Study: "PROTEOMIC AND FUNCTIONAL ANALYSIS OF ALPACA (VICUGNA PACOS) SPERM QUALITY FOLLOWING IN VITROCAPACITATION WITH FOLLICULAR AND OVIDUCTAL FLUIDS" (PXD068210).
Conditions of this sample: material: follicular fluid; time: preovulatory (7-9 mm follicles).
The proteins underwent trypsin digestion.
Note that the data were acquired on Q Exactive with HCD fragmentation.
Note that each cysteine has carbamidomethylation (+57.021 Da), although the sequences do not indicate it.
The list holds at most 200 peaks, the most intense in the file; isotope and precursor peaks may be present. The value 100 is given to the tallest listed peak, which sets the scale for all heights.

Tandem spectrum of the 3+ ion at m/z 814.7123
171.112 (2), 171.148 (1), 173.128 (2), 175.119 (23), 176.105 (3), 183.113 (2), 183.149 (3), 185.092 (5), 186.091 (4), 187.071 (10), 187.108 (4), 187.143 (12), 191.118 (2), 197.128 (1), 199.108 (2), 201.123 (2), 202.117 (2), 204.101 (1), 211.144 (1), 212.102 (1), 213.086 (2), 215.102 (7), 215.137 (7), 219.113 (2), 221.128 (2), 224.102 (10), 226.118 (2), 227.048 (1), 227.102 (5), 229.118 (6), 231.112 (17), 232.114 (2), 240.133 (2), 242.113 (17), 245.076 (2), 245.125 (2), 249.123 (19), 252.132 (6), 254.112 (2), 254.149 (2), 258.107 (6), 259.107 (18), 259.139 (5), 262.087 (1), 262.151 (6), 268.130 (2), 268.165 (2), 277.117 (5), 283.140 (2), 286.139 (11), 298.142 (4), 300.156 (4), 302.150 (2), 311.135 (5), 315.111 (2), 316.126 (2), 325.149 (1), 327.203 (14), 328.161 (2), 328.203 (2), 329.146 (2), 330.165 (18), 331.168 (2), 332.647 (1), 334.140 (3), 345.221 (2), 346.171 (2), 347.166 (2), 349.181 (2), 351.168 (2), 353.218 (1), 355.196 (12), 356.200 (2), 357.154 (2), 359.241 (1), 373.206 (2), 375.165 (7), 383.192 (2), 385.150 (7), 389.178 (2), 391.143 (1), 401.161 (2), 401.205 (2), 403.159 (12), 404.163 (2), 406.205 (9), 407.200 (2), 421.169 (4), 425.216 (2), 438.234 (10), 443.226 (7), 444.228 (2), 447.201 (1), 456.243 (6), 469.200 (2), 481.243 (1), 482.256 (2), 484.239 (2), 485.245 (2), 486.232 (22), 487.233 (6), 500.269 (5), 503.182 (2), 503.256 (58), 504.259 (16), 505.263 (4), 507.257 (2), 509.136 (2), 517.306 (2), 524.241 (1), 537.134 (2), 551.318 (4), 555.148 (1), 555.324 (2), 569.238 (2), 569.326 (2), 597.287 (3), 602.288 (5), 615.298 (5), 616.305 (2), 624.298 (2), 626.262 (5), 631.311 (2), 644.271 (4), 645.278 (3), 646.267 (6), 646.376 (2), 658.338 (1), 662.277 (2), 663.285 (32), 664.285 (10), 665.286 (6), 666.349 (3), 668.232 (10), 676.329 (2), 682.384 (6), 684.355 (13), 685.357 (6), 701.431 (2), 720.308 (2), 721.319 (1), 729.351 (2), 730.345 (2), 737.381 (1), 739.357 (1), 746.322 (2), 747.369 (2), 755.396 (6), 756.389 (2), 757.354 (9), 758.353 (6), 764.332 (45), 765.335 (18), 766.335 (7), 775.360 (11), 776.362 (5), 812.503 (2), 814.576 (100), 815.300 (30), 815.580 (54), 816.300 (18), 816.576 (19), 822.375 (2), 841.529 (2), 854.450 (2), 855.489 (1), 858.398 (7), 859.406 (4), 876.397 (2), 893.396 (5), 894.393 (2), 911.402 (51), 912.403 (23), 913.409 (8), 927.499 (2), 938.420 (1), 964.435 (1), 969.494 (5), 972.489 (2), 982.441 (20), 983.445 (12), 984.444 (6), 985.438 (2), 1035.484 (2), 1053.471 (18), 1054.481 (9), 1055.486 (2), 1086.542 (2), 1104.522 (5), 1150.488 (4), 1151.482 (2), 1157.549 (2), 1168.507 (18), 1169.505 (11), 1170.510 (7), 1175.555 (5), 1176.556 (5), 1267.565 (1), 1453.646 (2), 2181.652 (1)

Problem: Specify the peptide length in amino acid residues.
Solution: 24 residues.

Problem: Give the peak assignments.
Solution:
m/z 171.112: internal-GI
m/z 175.119: y1
m/z 185.092: internal-SP
m/z 187.071: internal-DA
m/z 187.108: internal-VD-CO
m/z 187.143: internal-IT-CO
m/z 191.118: internal-AF-CO
m/z 197.128: internal-IT-H2O
m/z 201.123: internal-LD-CO
m/z 215.102: internal-VD
m/z 215.137: internal-IT
m/z 219.113: internal-AF
m/z 224.102: internal-GSP-H2O
m/z 229.118: internal-LD
m/z 242.113: internal-GSP
m/z 245.125: y2-NH3
m/z 249.123: a2
m/z 252.132: y5++
m/z 258.107: internal-DAA
m/z 259.107: b2-H2O
m/z 262.087: internal-TC
m/z 262.151: y2
m/z 277.117: b2
m/z 286.139: internal-DAV
m/z 300.156: internal-LDA
m/z 315.111: internal-CPG
m/z 316.126: b3-H2O
m/z 329.146: internal-GSPS
m/z 330.165: internal-TLD
m/z 331.168: internal-TLD M+1
m/z 334.140: b3
m/z 349.181: y3
m/z 355.196: internal-PSGI
m/z 356.200: internal-PSGI M+1
m/z 389.178: y4-NH3
m/z 401.205: internal-TLDA
m/z 403.159: b4-H2O
m/z 404.163: b4-H2O M+1
m/z 406.205: y4
m/z 421.169: b4
m/z 447.201: y8-H2O++
m/z 456.243: internal-PSGIT
m/z 485.245: y5-H2O
m/z 486.232: y5-NH3
m/z 487.233: y5-NH3 M+1
m/z 503.256: y5
m/z 504.259: y5 M+1
m/z 505.263: y5 M+2
m/z 569.326: internal-PSGITL
m/z 644.271: b7-H2O
m/z 645.278: b7-H2O M+1
m/z 646.267: y6-NH3
m/z 662.277: b7
m/z 663.285: y6
m/z 664.285: y6 M+1
m/z 665.286: y6 M+2
m/z 746.322: y7-H2O
m/z 747.369: a8
m/z 757.354: b8-H2O
m/z 758.353: b8-H2O M+1
m/z 764.332: y7
m/z 765.335: y7 M+1
m/z 766.335: y7 M+2
m/z 775.360: b8
m/z 776.362: b8 M+1
m/z 858.398: b9-H2O
m/z 859.406: b9-H2O M+1
m/z 876.397: b9
m/z 893.396: y8-H2O
m/z 894.393: y8-H2O M+1
m/z 911.402: y8
m/z 912.403: y8 M+1
m/z 913.409: y8 M+2
m/z 964.435: y9-H2O
m/z 982.441: y9
m/z 983.445: y9 M+1
m/z 984.444: y9 M+2
m/z 1053.471: y10
m/z 1054.481: y10 M+1
m/z 1055.486: y10 M+2
m/z 1104.522: b11
m/z 1150.488: y11-H2O
m/z 1151.482: y11-H2O M+1
m/z 1157.549: b12-H2O
m/z 1168.507: y11
m/z 1169.505: y11 M+1
m/z 1170.510: y11 M+2
m/z 1175.555: b12
m/z 1176.556: b12 M+1
m/z 1267.565: y12
m/z 1453.646: y14

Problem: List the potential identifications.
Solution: EFGSPSGITLDAVDAAFTCPGSSR
ID confidence: almost certain
Other contenders: n/a

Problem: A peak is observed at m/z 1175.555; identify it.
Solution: Assignment for m/z 1175.555: b12, i.e. the first 12 residues (EFGSPSGITLDA), charge 1+.

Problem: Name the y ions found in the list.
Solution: y1, y2, y3, y4, y5, y6, y7, y8, y9, y10, y11, y12 and y14.